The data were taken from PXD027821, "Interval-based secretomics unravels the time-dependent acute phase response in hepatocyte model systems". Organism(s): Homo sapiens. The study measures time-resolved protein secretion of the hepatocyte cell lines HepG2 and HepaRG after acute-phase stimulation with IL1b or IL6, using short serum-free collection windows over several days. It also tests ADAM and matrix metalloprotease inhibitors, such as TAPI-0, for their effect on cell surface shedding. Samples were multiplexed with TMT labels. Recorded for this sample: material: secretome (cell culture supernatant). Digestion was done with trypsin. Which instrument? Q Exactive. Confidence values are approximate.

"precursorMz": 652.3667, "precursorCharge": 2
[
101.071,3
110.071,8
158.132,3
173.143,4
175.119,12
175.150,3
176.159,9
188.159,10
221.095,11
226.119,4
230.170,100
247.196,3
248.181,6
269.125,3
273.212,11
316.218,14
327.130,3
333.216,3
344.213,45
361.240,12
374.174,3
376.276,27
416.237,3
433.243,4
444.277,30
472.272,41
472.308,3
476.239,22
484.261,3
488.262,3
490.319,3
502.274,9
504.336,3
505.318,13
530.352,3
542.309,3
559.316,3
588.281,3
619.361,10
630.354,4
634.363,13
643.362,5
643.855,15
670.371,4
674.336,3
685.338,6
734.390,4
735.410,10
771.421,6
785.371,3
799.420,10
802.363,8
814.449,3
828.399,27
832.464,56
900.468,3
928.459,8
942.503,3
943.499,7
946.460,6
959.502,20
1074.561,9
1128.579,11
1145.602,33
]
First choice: [+229.1629]-NQPTEEK[+229.1629] (99%)
Mods: a TMT 6/10/11-plex tag on the N-terminus and a TMT 6/10/11-plex tag on K7
Chemical formula: C50[13C]8H96N12[15N]2O19
Theoretical neutral mass: 1302.7185 Da
Explained intensity: 57%
Bond coverage: 6 of 6
Residues the ladder does not order: none
Peak labels:
- imm(Q), 101.071
- int(QP), 226.119
- cleaved tag, 230.170
- a(1), 316.218
- b(1), 344.213
- y(1), 376.276
- a(2), 444.277
- b(2), 472.272
- y(2), 505.318
- y(3), 634.363
- precursor-18^2+, 643.362
- precursor-17^2+, 643.855
- b(4), 670.371
- y(4), 735.410
- a(5), 771.421
- b(5), 799.420
- y(5)-18, 814.449
- y(5), 832.464
- a(6), 900.468
- b(6), 928.459
- y(6)-18, 942.503
- y(6)-17, 943.499